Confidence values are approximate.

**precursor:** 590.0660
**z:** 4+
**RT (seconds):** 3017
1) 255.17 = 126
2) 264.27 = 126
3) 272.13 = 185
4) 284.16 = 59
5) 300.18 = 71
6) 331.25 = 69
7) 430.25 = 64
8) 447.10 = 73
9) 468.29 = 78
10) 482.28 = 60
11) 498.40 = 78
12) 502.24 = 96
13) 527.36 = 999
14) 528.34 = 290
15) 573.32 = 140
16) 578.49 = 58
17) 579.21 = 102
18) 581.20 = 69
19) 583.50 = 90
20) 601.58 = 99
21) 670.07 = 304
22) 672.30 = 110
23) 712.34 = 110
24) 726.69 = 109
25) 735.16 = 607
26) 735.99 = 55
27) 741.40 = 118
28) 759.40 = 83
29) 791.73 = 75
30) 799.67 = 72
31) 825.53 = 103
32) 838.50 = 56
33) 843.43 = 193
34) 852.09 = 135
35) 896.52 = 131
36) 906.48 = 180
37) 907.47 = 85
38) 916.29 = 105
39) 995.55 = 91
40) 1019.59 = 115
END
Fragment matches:
m/z 264.27: y5++
m/z 331.25: y3+
m/z 430.25: y4+
m/z 447.10: y13+++
m/z 502.24: b4+
m/z 527.36: y5+
m/z 528.34: y5+ M+1
m/z 573.32: b5+
m/z 601.58: y12++
m/z 670.07: y13++
m/z 672.30: b6+
m/z 726.69: y14++
m/z 741.40: b7-H2O+
m/z 759.40: b7+
m/z 852.09: b16++
m/z 906.48: b8+
m/z 907.47: b8+ M+1
m/z 916.29: b17++
m/z 1019.59: b9+
Likeliest peptide: RMVDAVSFLHDVSTGSKPVVGR
Assignment confidence: 99%
Could also be: nothing close
Modified residues: none
Calculated mass: 2356.2321 Da
Precursor error: +1.2 ppm
Bonds covered: 11 of 21
Measured neutral mass: 2356.235 Da
Residues whose order the peaks leave open: R1-D4, D11-S16, V20-R22

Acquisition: The sample was sourced from Cutibacterium granulosum DSM 20700. Peptides were produced with trypsin as the protease. The measurements used Orbitrap Fusion Lumos as the mass spectrometer and CID for fragmentation. MS2 resolution: low (0.5 m/z tolerance).